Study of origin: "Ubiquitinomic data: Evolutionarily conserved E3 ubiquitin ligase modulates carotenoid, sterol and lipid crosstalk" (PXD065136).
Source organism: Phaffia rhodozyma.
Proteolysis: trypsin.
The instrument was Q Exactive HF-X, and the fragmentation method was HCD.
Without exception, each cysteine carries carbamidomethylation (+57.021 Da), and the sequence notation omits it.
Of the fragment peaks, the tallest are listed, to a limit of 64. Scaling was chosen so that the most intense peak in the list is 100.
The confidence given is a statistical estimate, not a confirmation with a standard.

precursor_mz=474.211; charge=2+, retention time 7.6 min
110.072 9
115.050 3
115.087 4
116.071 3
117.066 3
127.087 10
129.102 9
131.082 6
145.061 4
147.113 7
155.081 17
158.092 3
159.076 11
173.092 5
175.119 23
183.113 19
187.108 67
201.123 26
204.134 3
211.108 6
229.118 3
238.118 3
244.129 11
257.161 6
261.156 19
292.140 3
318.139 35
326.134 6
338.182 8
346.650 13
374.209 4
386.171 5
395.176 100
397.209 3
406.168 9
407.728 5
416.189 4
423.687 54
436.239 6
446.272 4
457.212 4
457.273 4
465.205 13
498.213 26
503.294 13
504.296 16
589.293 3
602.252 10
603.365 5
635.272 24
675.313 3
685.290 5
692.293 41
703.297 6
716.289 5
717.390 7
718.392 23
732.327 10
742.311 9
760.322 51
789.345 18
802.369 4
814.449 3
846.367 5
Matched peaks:
395.176: y6++
423.687: y7++
692.293: y5+
318.139: y4++
498.213: y3+
635.272: y4+
175.119: y1+
789.345: y6+
155.081: int(GP)
346.650: y5++
465.205: prec-H2O++
159.076: b2+
127.087: int(GP-CO)
110.072: immonium H
338.182: y2+
131.082: a2+
846.367: y7+
158.092: y1-NH3+
292.140: int(PGH)
238.118: b3-H2O+
Assignment: TGPGHCYR
Posterior probability: 0.99
PTMs: only the fixed ones | Share of listed intensity explained: 50% | Backbone bonds with an ion: 7 of 7 | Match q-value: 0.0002 | Protein's organism: Phaffia rhodozyma | Observed mass: 946.407 Da